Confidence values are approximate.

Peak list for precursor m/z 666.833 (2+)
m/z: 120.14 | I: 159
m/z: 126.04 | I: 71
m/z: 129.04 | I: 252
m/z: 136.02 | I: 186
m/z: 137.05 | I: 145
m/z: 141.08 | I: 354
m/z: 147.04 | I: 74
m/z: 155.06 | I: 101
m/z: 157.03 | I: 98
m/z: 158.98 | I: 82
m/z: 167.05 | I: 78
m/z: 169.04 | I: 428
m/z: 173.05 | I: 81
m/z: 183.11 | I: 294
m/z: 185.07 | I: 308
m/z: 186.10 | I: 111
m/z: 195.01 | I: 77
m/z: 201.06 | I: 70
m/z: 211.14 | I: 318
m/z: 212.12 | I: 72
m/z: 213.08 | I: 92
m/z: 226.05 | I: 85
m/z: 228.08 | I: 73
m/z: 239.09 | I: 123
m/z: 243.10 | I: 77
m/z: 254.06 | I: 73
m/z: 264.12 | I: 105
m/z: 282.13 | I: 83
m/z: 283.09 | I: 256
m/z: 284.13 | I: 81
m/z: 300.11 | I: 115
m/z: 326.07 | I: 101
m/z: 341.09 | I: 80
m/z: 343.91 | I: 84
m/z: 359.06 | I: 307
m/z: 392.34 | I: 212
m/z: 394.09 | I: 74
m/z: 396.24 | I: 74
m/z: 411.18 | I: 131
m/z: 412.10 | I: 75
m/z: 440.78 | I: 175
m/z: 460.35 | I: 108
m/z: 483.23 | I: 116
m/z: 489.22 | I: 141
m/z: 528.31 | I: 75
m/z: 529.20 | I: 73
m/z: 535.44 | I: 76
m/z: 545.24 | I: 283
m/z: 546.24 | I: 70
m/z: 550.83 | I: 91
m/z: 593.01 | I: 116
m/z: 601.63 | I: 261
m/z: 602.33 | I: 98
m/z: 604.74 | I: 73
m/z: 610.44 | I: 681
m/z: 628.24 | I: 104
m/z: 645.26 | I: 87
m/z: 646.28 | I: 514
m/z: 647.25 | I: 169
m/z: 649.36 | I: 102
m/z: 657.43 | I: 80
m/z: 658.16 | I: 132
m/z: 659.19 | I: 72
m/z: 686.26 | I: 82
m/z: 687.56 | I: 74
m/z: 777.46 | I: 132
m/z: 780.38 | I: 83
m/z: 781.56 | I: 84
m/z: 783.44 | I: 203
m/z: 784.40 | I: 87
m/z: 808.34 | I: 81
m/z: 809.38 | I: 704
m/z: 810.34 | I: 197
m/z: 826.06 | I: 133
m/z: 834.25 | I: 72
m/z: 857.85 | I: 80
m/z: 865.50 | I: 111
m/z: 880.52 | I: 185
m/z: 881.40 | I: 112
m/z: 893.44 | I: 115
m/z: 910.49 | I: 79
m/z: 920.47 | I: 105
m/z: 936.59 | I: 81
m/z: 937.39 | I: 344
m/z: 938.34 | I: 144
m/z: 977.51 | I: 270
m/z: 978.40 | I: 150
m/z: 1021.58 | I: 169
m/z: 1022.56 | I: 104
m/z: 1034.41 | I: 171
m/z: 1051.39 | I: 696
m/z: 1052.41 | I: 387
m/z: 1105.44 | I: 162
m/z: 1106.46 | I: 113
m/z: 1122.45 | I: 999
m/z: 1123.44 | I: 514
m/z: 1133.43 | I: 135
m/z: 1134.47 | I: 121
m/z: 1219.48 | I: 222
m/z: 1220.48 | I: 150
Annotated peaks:
| m/z | ion |
|---|---|
| 185.07 | y1 |
| 359.06 | y3 |
| 545.24 | y4 |
| 646.28 | y5 |
| 809.38 | y6 |
| 937.39 | y7 |
| 1051.39 | y8 |
| 1122.45 | y9 |
| 1219.48 | y10 |
| 610.44 | y10++ |
| 211.14 | b2 |
| 282.13 | b3 |
| 396.24 | b4 |
| 167.05 | y1-H2O |
| 341.09 | y3-H2O |
| 528.31 | y4-NH3 |
| 628.24 | y5-H2O |
| 1034.41 | y8-NH3 |
| 1105.44 | y9-NH3 |
| 264.12 | b3-H2O |
| 183.11 | a2 |
| 136.02 | Imm-Y |
| 158.98 | Imm-W |
| 546.24 | y4 M+1 |
| 647.25 | y5 M+1 |
| 810.34 | y6 M+1 |
| 938.34 | y7 M+1 |
| 1052.41 | y8 M+1 |
| 1106.46 | y9-NH3 M+1 |
| 1123.44 | y9 M+1 |
| 1220.48 | y10 M+1 |
Best candidate: LPANQYTWSSR[+10.0083], 99%
Mods: a heavy SILAC label on R11 | Bond coverage: 9 of 10 | Order not fixed by the main ion series: none

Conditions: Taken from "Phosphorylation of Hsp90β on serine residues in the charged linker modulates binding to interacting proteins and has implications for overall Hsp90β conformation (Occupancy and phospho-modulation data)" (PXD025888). Species of origin: Homo sapiens. Human Hsp90β phosphorylation at two linker serines was measured in cultured cell lines by targeted mass spectrometry, and compared across stresses, drugs and cellular compartments. Wild type and a non-phosphorylatable double alanine mutant were also compared for interacting proteins. Run on Orbitrap Fusion. The fragment scans are low resolution (about ±0.5 m/z).